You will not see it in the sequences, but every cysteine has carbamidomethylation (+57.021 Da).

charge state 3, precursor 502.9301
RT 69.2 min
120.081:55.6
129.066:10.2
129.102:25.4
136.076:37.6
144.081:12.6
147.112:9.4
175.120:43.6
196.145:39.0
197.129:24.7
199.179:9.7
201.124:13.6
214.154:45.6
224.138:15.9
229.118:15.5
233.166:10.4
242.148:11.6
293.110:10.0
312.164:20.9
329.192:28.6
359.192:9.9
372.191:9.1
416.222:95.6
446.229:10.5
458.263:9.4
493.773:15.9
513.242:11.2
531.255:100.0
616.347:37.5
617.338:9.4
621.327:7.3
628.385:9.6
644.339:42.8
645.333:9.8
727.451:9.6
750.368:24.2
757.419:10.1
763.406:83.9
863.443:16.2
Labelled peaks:
  175.120 y1
  329.192 y3
  416.222 y4
  531.255 y5
  644.339 y6
  757.419 y7
  359.192 b3
  458.263 b4
  621.327 b5
  750.368 b6
  863.443 b7
  312.164 y3-17
  513.242 y5-18
  201.124 internal EV-28
  229.118 internal EV
  136.076 immonium Y
First choice: TKEVYELLDSPGR
Chance of being right: 99%
Formula: C66H107N17O23; Mass error: -2.7 ppm; Backbone bonds with an ion: 9 of 12; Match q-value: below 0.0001; Organism: Rattus norvegicus; Residues the ladder does not order: T1-E3, P11-G12

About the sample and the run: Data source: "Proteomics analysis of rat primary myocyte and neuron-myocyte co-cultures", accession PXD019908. The sample originates from Rattus norvegicus. The enzyme used for digestion was trypsin. Run on Q Exactive.